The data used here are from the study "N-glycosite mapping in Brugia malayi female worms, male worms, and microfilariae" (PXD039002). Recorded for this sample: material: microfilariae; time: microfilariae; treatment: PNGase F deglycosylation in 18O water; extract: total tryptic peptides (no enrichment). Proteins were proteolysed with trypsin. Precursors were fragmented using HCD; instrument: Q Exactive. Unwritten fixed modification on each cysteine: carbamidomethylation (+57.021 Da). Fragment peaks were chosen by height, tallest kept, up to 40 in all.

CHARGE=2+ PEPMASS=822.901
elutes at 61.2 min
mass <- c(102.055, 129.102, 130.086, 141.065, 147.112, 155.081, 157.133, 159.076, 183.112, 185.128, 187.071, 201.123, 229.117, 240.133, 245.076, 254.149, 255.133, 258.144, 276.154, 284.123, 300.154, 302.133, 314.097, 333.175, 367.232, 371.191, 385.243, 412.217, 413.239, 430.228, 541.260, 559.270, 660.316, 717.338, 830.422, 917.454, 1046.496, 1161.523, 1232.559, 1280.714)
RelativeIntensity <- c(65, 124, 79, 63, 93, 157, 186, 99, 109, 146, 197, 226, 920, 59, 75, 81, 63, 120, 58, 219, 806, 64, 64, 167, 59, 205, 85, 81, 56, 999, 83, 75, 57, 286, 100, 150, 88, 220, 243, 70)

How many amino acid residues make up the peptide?
A total of 16 residues.

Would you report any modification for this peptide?
The answer is no.

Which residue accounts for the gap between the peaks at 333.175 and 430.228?
Gap of 97.053 observed, consistent with residue mass 97.053 for proline (P).

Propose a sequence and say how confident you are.
IDALADESLGTEPGEK
Confidence: near certain

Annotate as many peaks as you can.
102.055: E immonium | 129.102: y(1)-H2O | 130.086: y(1)-NH3 | 141.065: GT-H2O internal | 147.112: y(1) | 155.081: PG internal | 157.133: AL-CO internal | 159.076: GT internal | 185.128: AL internal | 187.071: DA internal | 201.123: a(2) | 229.117: b(2) | 245.076: DE internal | 258.144: y(2)-H2O | 276.154: y(2) | 284.123: EPG internal | 300.154: b(3) | 333.175: y(3) | 371.191: DALA internal | 385.243: a(4) | 412.217: y(4)-H2O | 413.239: b(4) | 430.228: y(4) | 541.260: y(5)-H2O | 559.270: y(5) | 660.316: y(6) | 717.338: y(7) | 830.422: y(8) | 917.454: y(9) | 1046.496: y(10) | 1161.523: y(11) | 1232.559: y(12)

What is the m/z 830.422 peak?
m/z 830.422 represents y(8), namely the last 8 residues (LGTEPGEK), charge 1+.

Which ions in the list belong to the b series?
b2, b3 and b4.

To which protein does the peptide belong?
BMA-NOL-5, isoform b (bma-nol-58, A0A0J9Y642), residues 370 to 385 (shared; other genes: 1).

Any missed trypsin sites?
None were missed.